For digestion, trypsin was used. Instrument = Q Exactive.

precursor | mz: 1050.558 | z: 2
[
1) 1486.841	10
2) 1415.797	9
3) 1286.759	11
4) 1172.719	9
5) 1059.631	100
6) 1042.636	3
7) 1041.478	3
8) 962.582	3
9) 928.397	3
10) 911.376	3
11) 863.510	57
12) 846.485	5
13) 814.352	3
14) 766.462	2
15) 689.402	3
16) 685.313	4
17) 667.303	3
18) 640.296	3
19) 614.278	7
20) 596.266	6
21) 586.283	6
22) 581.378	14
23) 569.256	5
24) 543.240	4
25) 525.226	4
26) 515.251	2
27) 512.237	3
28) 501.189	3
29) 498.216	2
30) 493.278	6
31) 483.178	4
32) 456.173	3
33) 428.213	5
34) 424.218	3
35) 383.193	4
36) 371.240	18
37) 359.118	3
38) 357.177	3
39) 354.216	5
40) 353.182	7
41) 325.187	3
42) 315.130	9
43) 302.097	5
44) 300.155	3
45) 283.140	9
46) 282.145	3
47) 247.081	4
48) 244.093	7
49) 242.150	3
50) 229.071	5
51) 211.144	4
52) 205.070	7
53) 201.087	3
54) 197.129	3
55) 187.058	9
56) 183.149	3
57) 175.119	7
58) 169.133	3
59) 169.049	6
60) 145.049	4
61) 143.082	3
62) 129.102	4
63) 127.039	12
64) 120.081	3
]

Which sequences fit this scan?
AAGDEGLAENIPVPGQPIPVR
Estimated probability: 0.99

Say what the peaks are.
* 143.082 = b2
* 169.133 = internal-PV-CO
* 175.119 = y1
* 183.149 = internal-IP-CO
* 197.129 = internal-PV
* 201.087 = internal-AE
* 211.144 = internal-IP
* 242.150 = internal-GLA
* 244.093 = internal-EN
* 282.145 = internal-EGL-H2O
* 283.140 = internal-PGQ
* 300.155 = internal-EGL
* 302.097 = internal-GDE
* 315.130 = b4
* 325.187 = internal-NIP
* 354.216 = y3-NH3
* 357.177 = internal-ENI
* 359.118 = internal-GDEG
* 371.240 = y3
* 428.213 = internal-LAEN
* 483.178 = b6-H2O
* 493.278 = internal-PGQPI
* 501.189 = b6
* 581.378 = y5
* 586.283 = a7
* 596.266 = b7-H2O
* 614.278 = b7
* 667.303 = b8-H2O
* 685.313 = b8
* 766.462 = y7
* 814.352 = b9
* 846.485 = y8-NH3
* 863.510 = y8
* 911.376 = b10-NH3
* 928.397 = b10
* 962.582 = y9
* 1041.478 = b11
* 1059.631 = y10
* 1172.719 = y11
* 1286.759 = y12
* 1415.797 = y13
* 1486.841 = y14